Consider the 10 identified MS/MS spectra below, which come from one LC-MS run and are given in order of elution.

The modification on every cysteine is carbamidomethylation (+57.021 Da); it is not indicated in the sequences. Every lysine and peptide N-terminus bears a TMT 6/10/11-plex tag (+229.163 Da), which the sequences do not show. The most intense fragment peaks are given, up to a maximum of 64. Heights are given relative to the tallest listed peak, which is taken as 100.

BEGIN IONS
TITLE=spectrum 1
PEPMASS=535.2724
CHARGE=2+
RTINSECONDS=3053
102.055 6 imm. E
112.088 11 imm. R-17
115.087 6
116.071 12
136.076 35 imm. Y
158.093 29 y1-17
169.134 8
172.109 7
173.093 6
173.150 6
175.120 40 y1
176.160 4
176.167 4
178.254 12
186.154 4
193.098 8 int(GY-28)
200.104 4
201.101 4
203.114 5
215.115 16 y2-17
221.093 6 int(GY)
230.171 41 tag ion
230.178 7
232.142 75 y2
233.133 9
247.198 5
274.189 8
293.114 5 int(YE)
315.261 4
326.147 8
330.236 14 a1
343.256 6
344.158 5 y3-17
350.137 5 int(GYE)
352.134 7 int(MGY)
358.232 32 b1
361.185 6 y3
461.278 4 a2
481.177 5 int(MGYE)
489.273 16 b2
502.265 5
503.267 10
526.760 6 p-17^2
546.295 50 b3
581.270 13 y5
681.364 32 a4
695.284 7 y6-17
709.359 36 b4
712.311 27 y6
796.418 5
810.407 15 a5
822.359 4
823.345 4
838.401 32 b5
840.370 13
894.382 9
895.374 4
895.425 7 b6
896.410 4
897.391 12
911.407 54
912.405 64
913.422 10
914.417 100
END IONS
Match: QMGYEGR - almost certain
Theoretical neutral mass: 1068.5225 Da
Precursor error: +7.2 ppm
Protein match: Citryl-CoA lyase (Dhaf_3086, B8G048)
Position in protein: 213-219
Taxon: Desulfitobacterium hafniense
Measured neutral mass: 1068.530 Da
Order taken from the database: none

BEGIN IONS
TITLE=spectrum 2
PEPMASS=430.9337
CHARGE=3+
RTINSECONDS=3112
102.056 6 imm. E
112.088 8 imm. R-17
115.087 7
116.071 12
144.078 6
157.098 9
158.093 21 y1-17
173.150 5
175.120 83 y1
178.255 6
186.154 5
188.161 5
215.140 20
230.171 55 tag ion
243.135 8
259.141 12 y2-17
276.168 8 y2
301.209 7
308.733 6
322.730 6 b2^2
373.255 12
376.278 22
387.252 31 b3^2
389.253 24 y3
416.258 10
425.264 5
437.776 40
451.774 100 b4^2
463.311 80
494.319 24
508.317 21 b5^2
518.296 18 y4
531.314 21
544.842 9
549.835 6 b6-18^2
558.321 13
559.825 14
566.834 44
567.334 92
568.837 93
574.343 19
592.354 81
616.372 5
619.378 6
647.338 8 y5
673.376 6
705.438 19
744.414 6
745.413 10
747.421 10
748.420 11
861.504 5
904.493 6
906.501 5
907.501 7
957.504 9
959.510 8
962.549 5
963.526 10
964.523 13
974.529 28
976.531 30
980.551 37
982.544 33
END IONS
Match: GKEELTR - almost certain
Theoretical neutral mass: 1289.7709 Da
Precursor error: +6.5 ppm
Protein match: Flagellar protein FlaG protein (Dhaf_4190, B8FTV5)
Position in protein: 56-62
Taxon: Desulfitobacterium hafniense
Measured neutral mass: 1289.779 Da
Order taken from the database: G1-K2

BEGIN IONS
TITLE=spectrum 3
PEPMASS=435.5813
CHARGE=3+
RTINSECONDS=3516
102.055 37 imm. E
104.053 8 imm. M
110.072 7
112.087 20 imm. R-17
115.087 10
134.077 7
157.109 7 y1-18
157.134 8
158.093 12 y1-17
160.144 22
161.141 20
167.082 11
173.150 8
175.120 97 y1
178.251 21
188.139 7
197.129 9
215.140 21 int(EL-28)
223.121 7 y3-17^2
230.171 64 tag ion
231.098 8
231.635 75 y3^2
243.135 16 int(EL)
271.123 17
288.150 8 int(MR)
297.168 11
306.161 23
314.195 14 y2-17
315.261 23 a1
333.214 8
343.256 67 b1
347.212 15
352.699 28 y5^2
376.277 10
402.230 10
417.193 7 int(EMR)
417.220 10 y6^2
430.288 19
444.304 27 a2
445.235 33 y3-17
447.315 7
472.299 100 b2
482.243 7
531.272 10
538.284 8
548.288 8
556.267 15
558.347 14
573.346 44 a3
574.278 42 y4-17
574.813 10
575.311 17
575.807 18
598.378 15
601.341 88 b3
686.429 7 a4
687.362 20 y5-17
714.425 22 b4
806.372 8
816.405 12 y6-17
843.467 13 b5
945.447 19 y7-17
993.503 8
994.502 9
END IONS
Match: LEELEMRR - almost certain
Theoretical neutral mass: 1303.7121 Da
Precursor error: +7.6 ppm
Protein match: Citryl-CoA lyase (Dhaf_3086, B8G048)
Position in protein: 108-115
Taxon: Desulfitobacterium hafniense
Measured neutral mass: 1303.722 Da
Order taken from the database: M6-R7

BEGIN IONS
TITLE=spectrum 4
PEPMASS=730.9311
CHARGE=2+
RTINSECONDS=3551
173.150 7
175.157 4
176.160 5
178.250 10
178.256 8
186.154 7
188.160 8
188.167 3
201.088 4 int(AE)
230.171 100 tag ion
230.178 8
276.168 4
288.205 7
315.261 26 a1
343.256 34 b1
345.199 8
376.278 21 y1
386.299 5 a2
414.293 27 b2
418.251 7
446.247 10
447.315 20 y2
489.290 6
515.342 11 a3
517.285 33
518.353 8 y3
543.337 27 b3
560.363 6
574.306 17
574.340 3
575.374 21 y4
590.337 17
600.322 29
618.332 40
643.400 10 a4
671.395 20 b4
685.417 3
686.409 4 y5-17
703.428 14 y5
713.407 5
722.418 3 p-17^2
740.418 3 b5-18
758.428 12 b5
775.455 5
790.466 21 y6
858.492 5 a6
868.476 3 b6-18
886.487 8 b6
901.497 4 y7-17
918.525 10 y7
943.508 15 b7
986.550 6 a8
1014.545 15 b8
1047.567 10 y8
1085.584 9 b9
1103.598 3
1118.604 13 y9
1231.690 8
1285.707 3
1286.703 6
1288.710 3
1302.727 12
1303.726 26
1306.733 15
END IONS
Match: LAEQSQGAAK - almost certain
Theoretical neutral mass: 1459.8400 Da
Precursor error: +5.2 ppm
Protein match: Methyl-accepting chemotaxis sensory transducer with Cache sensor (Dhaf_0078, B8FY42)
Position in protein: 449-458
Taxon: Desulfitobacterium hafniense
Measured neutral mass: 1459.848 Da
Order taken from the database: none

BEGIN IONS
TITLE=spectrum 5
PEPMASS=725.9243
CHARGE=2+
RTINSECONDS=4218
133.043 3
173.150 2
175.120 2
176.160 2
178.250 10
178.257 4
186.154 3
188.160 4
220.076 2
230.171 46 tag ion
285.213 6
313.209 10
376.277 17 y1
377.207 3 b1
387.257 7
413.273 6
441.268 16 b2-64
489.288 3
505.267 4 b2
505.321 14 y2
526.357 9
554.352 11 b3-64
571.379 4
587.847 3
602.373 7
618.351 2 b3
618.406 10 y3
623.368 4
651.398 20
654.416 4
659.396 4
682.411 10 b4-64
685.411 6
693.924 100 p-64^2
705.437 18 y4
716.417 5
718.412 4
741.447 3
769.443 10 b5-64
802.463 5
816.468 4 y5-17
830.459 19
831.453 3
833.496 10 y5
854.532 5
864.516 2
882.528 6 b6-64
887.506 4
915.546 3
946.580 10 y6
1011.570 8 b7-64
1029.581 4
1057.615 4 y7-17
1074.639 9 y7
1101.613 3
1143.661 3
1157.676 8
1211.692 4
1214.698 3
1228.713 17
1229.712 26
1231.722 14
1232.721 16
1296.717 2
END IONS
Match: M[Oxidation]QLQSIEK - almost certain
Theoretical neutral mass: 1449.8267 Da
Precursor error: +5.1 ppm
Protein match: Diguanylate cyclase (Dhaf_3290, B8G2F8)
Position in protein: 1-8
Taxon: Desulfitobacterium hafniense
Measured neutral mass: 1449.834 Da
Order taken from the database: none

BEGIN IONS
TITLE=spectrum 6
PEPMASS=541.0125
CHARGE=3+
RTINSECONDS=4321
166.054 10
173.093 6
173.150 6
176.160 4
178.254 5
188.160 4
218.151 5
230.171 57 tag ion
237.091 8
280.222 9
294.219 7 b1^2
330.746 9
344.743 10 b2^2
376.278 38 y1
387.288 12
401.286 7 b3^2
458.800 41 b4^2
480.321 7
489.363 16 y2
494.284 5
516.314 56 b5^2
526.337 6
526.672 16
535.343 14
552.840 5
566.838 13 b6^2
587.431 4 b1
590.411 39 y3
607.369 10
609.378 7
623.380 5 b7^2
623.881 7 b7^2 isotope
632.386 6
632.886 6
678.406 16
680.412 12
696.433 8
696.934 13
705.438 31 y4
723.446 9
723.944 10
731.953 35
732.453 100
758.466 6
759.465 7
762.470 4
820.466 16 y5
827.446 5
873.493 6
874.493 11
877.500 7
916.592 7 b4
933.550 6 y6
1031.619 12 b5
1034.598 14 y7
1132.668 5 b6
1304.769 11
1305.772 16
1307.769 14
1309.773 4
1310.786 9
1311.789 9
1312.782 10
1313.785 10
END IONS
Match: KTLDDTLK - almost certain
Theoretical neutral mass: 1620.0067 Da
Precursor error: +5.6 ppm
Protein match: Sec-independent translocation protein mttA/Hcf106 (Dhaf_3362, B8G2N0)
Position in protein: 60-67
Taxon: Desulfitobacterium hafniense
Measured neutral mass: 1620.016 Da
Order taken from the database: none

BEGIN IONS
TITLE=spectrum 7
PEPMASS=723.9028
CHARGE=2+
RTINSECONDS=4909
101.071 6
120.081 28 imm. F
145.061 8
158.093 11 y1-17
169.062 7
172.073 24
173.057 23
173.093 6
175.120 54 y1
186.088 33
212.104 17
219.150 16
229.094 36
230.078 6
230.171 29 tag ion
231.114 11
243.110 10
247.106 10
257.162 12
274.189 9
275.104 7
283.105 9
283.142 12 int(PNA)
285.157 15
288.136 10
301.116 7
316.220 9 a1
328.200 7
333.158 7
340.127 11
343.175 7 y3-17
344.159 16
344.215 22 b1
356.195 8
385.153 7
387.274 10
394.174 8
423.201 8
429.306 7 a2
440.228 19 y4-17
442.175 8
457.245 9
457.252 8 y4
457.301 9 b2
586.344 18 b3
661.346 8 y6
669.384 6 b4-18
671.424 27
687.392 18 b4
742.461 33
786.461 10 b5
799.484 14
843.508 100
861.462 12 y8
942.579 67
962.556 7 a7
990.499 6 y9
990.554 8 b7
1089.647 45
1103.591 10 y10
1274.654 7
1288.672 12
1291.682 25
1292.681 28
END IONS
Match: NLETVGFPNAR - almost certain
Theoretical neutral mass: 1445.7830 Da
Precursor error: +5.6 ppm
Protein match: 4Fe-4S ferredoxin, iron-sulfur binding (Dhaf_0257, B8G0Q6)
Position in protein: 46-56
Taxon: Desulfitobacterium hafniense
Measured neutral mass: 1445.791 Da
Order taken from the database: G6-F7, P8-A10

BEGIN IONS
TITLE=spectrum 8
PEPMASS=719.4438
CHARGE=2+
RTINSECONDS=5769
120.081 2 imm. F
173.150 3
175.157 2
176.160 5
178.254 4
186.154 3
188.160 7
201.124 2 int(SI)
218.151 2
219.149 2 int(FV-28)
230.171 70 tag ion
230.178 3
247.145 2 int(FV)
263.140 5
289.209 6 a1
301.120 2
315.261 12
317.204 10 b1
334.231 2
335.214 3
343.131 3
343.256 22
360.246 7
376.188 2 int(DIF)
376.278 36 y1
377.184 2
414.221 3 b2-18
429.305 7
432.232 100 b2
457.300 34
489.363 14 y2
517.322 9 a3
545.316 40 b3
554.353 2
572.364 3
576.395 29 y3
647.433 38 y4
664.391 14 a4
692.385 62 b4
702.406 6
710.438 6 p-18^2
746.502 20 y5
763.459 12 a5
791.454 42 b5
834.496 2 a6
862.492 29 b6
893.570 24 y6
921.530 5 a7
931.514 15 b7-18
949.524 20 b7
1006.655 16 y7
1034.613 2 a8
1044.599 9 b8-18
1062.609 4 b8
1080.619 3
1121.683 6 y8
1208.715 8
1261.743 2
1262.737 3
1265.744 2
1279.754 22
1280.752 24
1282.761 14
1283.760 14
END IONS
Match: SDIFVASIK - almost certain
Theoretical neutral mass: 1436.8645 Da
Precursor error: +6.0 ppm
Protein match: Uncharacterized protein (Dhaf_0992, B8FYG5)
Position in protein: 493-501
Taxon: Desulfitobacterium hafniense
Measured neutral mass: 1436.873 Da
Order taken from the database: none

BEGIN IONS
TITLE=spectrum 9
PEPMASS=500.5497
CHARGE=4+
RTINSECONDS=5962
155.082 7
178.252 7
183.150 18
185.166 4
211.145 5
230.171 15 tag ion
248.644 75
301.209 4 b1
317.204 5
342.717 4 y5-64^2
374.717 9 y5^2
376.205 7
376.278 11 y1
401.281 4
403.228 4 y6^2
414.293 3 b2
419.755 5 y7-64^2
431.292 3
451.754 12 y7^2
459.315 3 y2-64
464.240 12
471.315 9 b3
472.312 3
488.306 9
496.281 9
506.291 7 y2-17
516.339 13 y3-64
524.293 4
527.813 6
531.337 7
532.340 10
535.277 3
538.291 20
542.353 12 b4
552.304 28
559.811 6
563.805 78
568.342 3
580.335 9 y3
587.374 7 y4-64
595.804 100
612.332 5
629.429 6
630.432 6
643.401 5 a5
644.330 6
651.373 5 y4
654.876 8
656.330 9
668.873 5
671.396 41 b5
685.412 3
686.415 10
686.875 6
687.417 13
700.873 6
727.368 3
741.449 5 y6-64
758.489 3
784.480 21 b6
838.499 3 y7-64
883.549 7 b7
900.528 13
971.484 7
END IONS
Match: ALGAELVLTPGPAGM[Oxidation]K - almost certain
Theoretical neutral mass: 1998.1589 Da
Precursor error: +5.4 ppm
Protein match: cysteine synthase (Dhaf_1149, B8G0Z3)
Position in protein: 111-126
Taxon: Desulfitobacterium hafniense
Measured neutral mass: 1998.170 Da
Order taken from the database: L8-T9, G14-M15

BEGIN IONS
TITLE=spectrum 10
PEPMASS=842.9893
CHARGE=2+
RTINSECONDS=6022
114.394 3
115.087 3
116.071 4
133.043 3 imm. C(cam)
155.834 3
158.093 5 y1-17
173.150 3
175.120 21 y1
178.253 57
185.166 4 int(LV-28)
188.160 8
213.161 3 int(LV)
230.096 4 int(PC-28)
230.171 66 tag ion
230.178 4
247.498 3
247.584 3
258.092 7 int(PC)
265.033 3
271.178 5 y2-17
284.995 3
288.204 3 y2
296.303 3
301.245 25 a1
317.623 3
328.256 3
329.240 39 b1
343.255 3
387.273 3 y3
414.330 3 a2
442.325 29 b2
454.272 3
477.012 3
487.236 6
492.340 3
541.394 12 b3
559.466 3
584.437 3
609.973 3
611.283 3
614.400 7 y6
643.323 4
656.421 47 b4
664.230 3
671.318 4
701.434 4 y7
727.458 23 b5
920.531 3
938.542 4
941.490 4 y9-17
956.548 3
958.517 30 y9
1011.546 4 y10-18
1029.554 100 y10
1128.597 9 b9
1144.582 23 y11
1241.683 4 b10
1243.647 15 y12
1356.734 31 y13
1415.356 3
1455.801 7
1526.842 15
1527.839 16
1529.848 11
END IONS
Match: VLVDAPCSGLGVLR - almost certain
Theoretical neutral mass: 1683.9545 Da
Precursor error: +5.7 ppm
Protein match: 16S rRNA (cytosine(967)-C(5))-methyltransferase (Dhaf_3851, B8FS79)
Position in protein: 327-340
Taxon: Desulfitobacterium hafniense
Measured neutral mass: 1683.964 Da
Order taken from the database: P6-C7

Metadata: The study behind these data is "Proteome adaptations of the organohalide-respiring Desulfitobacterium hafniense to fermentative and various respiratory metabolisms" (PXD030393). Sample species: Desulfitobacterium hafniense DCB-2. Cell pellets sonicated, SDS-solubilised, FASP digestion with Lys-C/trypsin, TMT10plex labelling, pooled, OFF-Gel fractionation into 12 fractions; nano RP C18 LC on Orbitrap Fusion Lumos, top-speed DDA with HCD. Sample details: strain: DCB-2; material: cells; extract: OFF-Gel peptide fraction; fraction: 06. Proteolytic enzyme: trypsin. Instrument used: Orbitrap Fusion Lumos. Fragmentation used: HCD.